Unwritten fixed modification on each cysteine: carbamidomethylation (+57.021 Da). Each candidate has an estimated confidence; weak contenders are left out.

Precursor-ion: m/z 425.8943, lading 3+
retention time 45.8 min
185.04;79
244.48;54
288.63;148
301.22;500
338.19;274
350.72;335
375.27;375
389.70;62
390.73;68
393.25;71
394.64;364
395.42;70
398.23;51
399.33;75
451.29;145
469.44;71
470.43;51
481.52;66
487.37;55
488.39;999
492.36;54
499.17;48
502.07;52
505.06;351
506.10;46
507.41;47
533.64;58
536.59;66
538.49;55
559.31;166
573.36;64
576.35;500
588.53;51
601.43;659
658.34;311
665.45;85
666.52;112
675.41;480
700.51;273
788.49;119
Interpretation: FDGNAAVLLNNK - 99%
Elemental formula: C56H90N16O18; Explained intensity: 72%; Bonds covered: 5 of 11; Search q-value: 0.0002
Interpreted peaks: {"288.63": "b(6)++", "301.22": "y(5)++", "338.19": "b(7)++", "350.72": "y(6)++", "375.27": "y(3)", "394.64": "b(8)++", "451.29": "b(9)++", "487.37": "b(5)-H2O", "488.39": "y(4)", "507.41": "y(10)++", "559.31": "b(6)-NH3", "576.35": "b(6)", "601.43": "y(5)", "675.41": "b(7)", "700.51": "y(6)", "788.49": "b(8)"}

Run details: Proteins were proteolysed with trypsin. The fragment scans are low resolution (about ±0.5 m/z).